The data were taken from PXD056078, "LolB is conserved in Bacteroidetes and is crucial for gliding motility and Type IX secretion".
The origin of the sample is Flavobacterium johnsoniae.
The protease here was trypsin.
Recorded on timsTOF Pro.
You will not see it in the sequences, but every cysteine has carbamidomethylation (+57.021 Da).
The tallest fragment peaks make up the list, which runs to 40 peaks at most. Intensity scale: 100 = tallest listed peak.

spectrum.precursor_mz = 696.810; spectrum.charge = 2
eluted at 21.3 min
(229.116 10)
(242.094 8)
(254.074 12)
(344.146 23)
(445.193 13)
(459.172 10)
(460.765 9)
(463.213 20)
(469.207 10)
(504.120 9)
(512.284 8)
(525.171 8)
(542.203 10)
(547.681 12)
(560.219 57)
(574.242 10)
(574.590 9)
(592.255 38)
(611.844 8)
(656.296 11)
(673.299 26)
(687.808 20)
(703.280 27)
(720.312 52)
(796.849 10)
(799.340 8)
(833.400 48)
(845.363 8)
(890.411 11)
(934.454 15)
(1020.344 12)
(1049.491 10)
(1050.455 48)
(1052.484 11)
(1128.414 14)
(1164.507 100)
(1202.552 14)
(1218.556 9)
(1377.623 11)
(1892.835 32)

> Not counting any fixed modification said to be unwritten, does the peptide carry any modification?
No reportable modification.

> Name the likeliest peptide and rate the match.
DIDDTLQENDSK (confidence 99%)

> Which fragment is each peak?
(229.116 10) b2
(242.094 8) unknown
(254.074 12) unknown
(344.146 23) b3
(445.193 13) internal IDDT
(459.172 10) b4
(460.765 9) unknown
(463.213 20) y4
(469.207 10) unknown
(504.120 9) unknown
(512.284 8) unknown
(525.171 8) unknown
(542.203 10) b5-H2O
(547.681 12) unknown
(560.219 57) b5
(574.242 10) y5-H2O
(574.590 9) unknown
(592.255 38) y5
(611.844 8) unknown
(656.296 11) unknown
(673.299 26) b6
(687.808 20) precursor-H2O 2+
(703.280 27) y6-NH3
(720.312 52) y6
(796.849 10) unknown
(799.340 8) unknown
(833.400 48) y7
(845.363 8) unknown
(890.411 11) unknown
(934.454 15) y8
(1020.344 12) unknown
(1049.491 10) y9
(1050.455 48) unknown
(1052.484 11) unknown
(1128.414 14) unknown
(1164.507 100) y10
(1202.552 14) unknown
(1218.556 9) unknown
(1377.623 11) unknown
(1892.835 32) unknown

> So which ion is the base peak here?
The identity of the m/z 1164.507 peak is y10: the last 10 residues (DDTLQENDSK), charge 1+.

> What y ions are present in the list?
y4, y5, y6, y7, y8, y9 and y10.

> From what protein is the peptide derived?
GldE (gldE, Q9EZL7), residues 48 to 59 (not unique: other genes encoding it, 1).